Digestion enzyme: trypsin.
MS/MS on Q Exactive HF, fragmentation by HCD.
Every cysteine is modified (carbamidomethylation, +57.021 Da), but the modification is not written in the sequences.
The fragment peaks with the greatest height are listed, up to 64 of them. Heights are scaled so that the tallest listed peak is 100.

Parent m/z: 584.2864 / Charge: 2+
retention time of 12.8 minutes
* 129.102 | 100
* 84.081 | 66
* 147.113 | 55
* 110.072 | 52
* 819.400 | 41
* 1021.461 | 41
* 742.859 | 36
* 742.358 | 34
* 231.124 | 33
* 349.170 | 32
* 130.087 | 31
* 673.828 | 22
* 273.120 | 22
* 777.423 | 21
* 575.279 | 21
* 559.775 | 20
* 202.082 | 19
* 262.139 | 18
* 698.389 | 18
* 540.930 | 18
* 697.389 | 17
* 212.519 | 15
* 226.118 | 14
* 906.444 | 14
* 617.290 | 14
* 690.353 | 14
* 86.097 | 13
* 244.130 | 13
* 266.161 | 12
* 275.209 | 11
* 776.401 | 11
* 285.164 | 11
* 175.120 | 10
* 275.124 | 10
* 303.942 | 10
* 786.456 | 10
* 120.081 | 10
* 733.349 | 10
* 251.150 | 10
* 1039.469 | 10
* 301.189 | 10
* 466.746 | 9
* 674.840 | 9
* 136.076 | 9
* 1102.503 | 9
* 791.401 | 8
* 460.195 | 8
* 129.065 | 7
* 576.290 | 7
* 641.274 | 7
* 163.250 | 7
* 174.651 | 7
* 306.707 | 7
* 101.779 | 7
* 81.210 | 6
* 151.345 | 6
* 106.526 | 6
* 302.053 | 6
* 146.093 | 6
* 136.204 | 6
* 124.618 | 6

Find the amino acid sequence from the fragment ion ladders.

Precursor record: m/z 584.2864 | charge 2+ | neutral mass 1166.558 Da.

y-ion series, C-terminus onward, starting at 19.018 (water plus a proton):
y1 147.113: +128.095 = K
y2 262.139: +115.026 = D
y3 349.170: +87.031 = S
y5 641.274: +292.104 = possibly E + Y (order not shown)
From: last y ion; to: whole peptide (MH+); difference: 526.29 = a stretch of undetermined residues

b ladder, read from the N-terminal end, beginning with a proton (1.007):
b? 129.065: +128.058 = possibly Q, or A + G (order not shown)
b? 285.164: +156.099 = R
b? 690.353: +405.189 = a stretch of undetermined residues
b? 819.400: +129.047 = E
b? 906.444: +87.044 = S
b? 1021.461: +115.017 = D
Step from the last b ion to MH+ less water: 128.09 = K

Given the precursor mass, the b ion at 285.164 and the y ion at 641.274 break bonds that are 242.13 apart: possibly E + L/I, or K + N (order not shown)
Given the precursor mass, the b ion at 690.353 and the y ion at 641.274 break bonds that are 163.05 apart: Y

Together the steps give (128.058 Da)R(242.13 Da)YESDK, with each open stretch written as its mass.

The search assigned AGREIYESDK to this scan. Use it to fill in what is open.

Gap 128.058 -> AG (128.059)
Gap 242.13 -> EI (242.127)
Whole peptide: calculated 1166.557 Da, measured 1166.558.

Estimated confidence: confident
Peak assignments: 129.102 is y1-H2O; 84.081 is immonium K-NH3; 147.113 is y1; 819.400 is b7; 1021.461 is b9; 349.170 is y3; 130.087 is y1-NH3; 575.279 is precursor-H2O^2+; 262.139 is y2; 906.444 is b8; 690.353 is b6; 86.097 is immonium L/I; 244.130 is y2-H2O; 285.164 is b3; 136.076 is immonium Y; 791.401 is a7; 460.195 is y4-H2O; 129.065 is b2; 641.274 is y5